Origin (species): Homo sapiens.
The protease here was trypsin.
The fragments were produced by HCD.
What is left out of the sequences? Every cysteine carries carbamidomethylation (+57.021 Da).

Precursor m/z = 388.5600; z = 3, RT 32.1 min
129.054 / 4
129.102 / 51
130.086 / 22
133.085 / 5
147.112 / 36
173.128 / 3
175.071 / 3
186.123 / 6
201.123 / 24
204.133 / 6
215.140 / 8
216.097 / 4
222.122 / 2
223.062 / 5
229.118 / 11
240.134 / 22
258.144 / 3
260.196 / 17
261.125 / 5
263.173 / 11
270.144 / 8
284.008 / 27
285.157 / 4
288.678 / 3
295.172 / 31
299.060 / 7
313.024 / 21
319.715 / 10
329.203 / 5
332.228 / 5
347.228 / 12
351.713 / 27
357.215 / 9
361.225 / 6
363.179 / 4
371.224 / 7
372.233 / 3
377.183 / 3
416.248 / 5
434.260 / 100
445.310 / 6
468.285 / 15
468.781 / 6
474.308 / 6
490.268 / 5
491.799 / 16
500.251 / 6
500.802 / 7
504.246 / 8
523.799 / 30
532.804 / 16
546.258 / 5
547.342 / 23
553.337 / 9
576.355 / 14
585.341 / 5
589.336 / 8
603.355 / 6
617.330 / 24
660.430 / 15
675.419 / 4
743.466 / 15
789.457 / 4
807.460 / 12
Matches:
- VEKM(+15.99)LISSIK	very high
Molecular formula: C51H94N12O16S | Monoisotopic mass: 1162.6631 Da | Neutral mass: 1162.658 Da | Residues whose order the peaks leave open: none
Peak annotations: 129.10 y1-H2O | 130.09 y1-NH3 | 147.11 y1 | 175.07 internal SS | 201.12 a2 | 229.12 b2 | 240.13 internal EK-H2O | 258.14 internal EK | 260.20 y2 | 261.13 internal M(+15.99)L | 347.23 y3 | 357.22 b3 | 416.25 y4-H2O | 434.26 y4 | 468.29 y8^2 | 500.80 y9-CH4SO^2 | 504.25 b4 | 523.80 y9-H2O^2 | 532.80 y9^2 | 547.34 y5 | 589.34 a5 | 617.33 b5 | 660.43 y6 | 743.47 y7-CH4SO | 789.46 y7-H2O | 807.46 y7